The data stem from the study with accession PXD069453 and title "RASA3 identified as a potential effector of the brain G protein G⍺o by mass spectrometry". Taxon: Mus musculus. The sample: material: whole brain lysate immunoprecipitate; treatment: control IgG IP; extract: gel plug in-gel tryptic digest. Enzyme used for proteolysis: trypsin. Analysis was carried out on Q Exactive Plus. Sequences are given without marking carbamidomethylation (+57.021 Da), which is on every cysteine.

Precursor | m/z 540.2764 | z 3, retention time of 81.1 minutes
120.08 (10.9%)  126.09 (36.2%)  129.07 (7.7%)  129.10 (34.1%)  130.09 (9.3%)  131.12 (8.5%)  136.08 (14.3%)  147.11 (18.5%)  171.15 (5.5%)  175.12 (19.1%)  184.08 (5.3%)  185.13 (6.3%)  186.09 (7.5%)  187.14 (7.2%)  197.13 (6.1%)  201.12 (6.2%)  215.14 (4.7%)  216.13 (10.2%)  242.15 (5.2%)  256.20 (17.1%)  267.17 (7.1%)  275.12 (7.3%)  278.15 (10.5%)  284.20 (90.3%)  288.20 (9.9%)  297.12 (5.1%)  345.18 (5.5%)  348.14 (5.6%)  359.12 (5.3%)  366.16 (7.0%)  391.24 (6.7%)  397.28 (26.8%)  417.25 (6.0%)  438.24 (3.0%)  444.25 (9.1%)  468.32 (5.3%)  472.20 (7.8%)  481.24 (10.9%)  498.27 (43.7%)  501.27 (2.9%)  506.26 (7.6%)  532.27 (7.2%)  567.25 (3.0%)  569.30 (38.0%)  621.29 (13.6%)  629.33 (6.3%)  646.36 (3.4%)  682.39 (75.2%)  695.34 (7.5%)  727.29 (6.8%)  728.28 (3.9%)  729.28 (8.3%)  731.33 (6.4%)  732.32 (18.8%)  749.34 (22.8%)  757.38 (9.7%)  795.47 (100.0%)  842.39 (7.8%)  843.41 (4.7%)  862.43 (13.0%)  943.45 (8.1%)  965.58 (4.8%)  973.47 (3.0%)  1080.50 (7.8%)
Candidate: SKEVGQQLQDDLMK, secure, 99%
Monoisotopic mass: 1617.8032 Da; Error: +2.6 ppm; Explained intensity: 23%; Cleavages seen: 12 of 13; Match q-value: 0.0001; Protein: SLIT-ROBO Rho GTPase-activating protein 2 (Srgap2, Q91Z67); Taxon: Mus musculus; Observed mass: 1617.807 Da; Order taken from the database: S1-K2
Labelled peaks: 129.10 (y1-H2O), 130.09 (y1-NH3), 147.11 (y1), 216.13 (b2), 278.15 (y2), 345.18 (b3), 391.24 (y3), 444.25 (b4), 501.27 (b5), 506.26 (y4), 621.29 (y5), 629.33 (b6), 731.33 (y6-H2O), 732.32 (y6-NH3), 749.34 (y6), 757.38 (b7), 862.43 (y7), 973.47 (y8-NH3)